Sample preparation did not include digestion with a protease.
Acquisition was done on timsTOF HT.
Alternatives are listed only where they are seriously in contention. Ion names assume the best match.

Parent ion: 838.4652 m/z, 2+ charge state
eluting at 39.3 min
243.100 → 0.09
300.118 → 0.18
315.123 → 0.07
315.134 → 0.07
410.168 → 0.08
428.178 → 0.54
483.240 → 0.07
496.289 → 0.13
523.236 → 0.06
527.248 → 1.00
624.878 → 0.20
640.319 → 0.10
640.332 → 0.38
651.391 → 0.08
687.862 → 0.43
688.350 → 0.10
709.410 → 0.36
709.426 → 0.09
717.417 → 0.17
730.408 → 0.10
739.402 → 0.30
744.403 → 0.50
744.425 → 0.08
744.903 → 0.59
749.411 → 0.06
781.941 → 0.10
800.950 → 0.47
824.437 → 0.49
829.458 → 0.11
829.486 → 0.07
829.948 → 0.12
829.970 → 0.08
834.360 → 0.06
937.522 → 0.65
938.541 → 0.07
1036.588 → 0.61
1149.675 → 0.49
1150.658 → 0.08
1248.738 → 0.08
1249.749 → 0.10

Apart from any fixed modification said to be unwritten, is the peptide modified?
Yes, the peptide has acetylation on the N-terminus.

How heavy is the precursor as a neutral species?
Result 1674.916 Da; calc: (m/z − 1.00728) × 2.

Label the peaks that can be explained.
- 496.29: y5
- 709.41: y7
- 824.44: y8
- 937.52: y9
- 1036.59: y10
- 1149.68: y11
- 1248.74: y12
- 624.88: y12++
- 717.42: y14++
- 781.94: y15++
- 243.10: b2
- 300.12: b3
- 428.18: b4
- 527.25: b5
- 640.33: b6
- 739.40: b7
- 687.86: b13++
- 744.40: b14++
- 800.95: b15++
- 410.17: b4-H2O
- 829.46: parent-H2O++
- 829.95: parent-NH3++
- 744.90: b14++ M+1
- 1249.75: y12 M+1

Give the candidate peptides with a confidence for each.
[Acetyl]-AEGQVLVLDGRGHLLG
Confidence: very strong, 99%
Close rivals: n/a